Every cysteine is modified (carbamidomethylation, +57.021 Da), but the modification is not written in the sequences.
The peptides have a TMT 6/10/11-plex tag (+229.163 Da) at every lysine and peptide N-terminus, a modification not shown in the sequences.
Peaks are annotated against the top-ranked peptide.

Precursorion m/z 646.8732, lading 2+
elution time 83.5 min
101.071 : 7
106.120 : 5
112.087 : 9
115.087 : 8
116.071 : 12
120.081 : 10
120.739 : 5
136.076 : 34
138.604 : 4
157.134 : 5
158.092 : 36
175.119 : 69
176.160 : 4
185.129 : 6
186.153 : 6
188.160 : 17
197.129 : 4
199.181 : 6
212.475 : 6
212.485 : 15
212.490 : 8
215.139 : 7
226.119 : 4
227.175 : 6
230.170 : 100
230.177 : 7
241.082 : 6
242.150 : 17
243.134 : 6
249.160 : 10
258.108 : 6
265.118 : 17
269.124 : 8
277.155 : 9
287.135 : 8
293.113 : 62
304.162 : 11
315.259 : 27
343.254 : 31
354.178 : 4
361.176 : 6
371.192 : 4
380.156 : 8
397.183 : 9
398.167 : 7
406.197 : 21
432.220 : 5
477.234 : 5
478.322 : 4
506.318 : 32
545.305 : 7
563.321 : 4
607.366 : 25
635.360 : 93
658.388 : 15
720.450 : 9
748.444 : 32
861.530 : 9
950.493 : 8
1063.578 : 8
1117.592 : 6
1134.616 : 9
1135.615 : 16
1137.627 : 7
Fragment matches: 230.170 = intact tag, 635.360 = b3, 175.119 = y1, 293.113 = internal-YE, 158.092 = y1-NH3, 136.076 = imm. Y, 506.318 = b2, 748.444 = b4, 343.254 = b1, 315.259 = a1, 607.366 = a3, 406.197 = internal-YEI, 242.150 = internal-LQ, 265.118 = internal-YE-CO, 658.388 = y5, 304.162 = y2, 112.087 = imm. R-NH3, 720.450 = a4, 861.530 = b5, 950.493 = y7, 287.135 = y2-NH3, 101.071 = imm. Q, 545.305 = y4, 215.139 = internal-EI-CO, 258.108 = internal-QE, 243.134 = internal-EI, 199.181 = internal-IL-CO, 227.175 = internal-IL, 432.220 = y3, 478.322 = a2, 371.192 = internal-LQE
Peptide matches:
  LYEILQER, probability 99%
Mods: only the fixed ones
Backbone bonds with an ion: 7 of 7
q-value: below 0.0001
Protein: Negative elongation factor B (NELF-B, Q9Y113)
Location: 552-559
Species: Drosophila melanogaster
Precursor neutral mass: 1291.732 Da
Order not shown by the fragments: none

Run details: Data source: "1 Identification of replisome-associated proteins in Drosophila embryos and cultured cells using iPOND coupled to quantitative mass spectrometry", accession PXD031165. The material is from Drosophila melanogaster. The sample: material: whole embryos; time: 3-5 h after egg laying (post-MZT); extract: iPOND streptavidin pull-down of EdU-labelled nascent chromatin; multiplexed conditions: EdU pulse and thymidine chase replicates. The protease used was trypsin. Tandem mass spectra were obtained by HCD.